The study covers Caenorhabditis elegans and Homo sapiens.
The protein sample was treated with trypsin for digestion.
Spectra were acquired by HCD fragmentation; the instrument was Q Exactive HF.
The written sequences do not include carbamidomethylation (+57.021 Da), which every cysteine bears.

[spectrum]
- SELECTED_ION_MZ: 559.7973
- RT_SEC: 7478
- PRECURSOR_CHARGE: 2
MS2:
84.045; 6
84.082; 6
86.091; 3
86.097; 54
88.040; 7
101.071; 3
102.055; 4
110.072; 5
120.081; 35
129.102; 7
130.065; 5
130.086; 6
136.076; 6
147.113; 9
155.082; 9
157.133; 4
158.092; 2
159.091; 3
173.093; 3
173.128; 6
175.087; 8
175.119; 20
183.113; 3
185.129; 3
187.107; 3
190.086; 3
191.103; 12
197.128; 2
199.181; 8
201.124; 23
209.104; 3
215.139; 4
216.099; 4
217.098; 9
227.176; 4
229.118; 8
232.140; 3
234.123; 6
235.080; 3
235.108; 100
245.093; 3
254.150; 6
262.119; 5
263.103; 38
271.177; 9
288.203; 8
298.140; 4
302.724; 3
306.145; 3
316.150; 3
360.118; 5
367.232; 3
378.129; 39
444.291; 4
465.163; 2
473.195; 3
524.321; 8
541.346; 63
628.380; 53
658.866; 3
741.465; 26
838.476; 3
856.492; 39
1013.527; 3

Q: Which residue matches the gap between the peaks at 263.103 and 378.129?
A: The distance between the peaks is 115.026, which fits the residue mass of aspartate (D), 115.027.

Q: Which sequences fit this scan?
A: N(deam)FDLSPGVLR
Confidence: almost certain

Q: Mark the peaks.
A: 175.119 is y1 | 288.203 is y2 | 444.291 is y4 | 541.346 is y5 | 271.177 is y5^2 | 628.380 is y6 | 741.465 is y7 | 856.492 is y8 | 263.103 is b2 | 378.129 is b3 | 158.092 is y1-NH3 | 524.321 is y5-NH3 | 838.476 is y8-H2O | 245.093 is b2-H2O | 360.118 is b3-H2O | 88.040 is a1 | 235.108 is a2 | 155.082 is internal PG | 173.128 is internal LS-CO | 183.113 is internal LS-H2O | 201.124 is internal LS | 229.118 is internal DL | 254.150 is internal PGV | 298.140 is internal DLS-H2O | 316.150 is internal DLS | 367.232 is internal PGVL | 86.097 is immonium L/I | 120.081 is immonium F

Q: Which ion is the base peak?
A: The peak at m/z 235.108 comes from a2, that is, the first 2 residues (NF), charge 1+, minus CO.

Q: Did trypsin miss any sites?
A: Missed sites: 0.